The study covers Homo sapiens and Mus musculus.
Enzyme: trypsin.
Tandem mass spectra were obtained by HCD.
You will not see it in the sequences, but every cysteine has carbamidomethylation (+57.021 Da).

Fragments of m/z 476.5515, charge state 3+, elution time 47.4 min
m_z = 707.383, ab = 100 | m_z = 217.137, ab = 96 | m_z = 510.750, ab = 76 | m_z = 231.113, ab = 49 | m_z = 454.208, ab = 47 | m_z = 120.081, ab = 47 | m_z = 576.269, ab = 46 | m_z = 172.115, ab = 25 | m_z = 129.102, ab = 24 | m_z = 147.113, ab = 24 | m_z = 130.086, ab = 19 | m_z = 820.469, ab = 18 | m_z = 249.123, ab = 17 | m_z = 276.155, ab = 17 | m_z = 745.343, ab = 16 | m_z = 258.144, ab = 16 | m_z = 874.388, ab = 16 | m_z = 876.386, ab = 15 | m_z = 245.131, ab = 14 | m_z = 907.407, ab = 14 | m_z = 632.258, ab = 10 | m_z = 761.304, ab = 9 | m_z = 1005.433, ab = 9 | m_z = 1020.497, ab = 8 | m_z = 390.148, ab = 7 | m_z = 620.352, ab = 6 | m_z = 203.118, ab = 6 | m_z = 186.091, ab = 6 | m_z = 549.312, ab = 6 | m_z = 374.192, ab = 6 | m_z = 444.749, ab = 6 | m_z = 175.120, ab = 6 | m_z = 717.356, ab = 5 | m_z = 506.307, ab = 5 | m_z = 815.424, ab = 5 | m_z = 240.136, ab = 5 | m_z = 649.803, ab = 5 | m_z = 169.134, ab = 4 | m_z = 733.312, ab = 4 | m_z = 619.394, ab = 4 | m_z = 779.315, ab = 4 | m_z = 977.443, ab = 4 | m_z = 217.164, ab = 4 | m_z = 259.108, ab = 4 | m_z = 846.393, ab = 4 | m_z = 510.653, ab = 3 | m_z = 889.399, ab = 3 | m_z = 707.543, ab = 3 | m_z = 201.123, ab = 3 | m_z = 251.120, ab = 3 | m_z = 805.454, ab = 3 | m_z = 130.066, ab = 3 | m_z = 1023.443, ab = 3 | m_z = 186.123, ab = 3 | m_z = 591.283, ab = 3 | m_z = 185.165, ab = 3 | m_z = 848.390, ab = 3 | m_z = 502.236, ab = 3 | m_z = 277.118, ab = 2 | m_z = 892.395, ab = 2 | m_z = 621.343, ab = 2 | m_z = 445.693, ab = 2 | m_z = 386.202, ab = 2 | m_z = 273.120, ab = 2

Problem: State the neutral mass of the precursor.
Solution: Take the m/z, subtract 1.00728, multiply what remains by 3, and you get 1426.633 Da.

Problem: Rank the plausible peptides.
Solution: EFMLCRWEEK (confident, 99%)

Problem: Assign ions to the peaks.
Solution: 120.08 F immonium, 129.10 y1-H2O+, 130.07 y2-NH3++, 130.09 y1-NH3+, 147.11 y1+, 217.14 internal-ML-CO, 245.13 internal-ML, 249.12 a2+, 258.14 y2-H2O+, 259.11 b2-H2O+, 276.16 y2+, 277.12 b2+, 374.19 y5++, 390.15 b3-H2O+, 445.69 y6-NH3++, 454.21 y6++, 502.24 y7-NH3++, 510.75 y7++, 576.27 y8++, 632.26 internal-CRWE, 649.80 y9++, 889.40 y6-H2O+, 907.41 y6+, 1005.43 b7-H2O+, 1020.50 y7+, 1023.44 b7+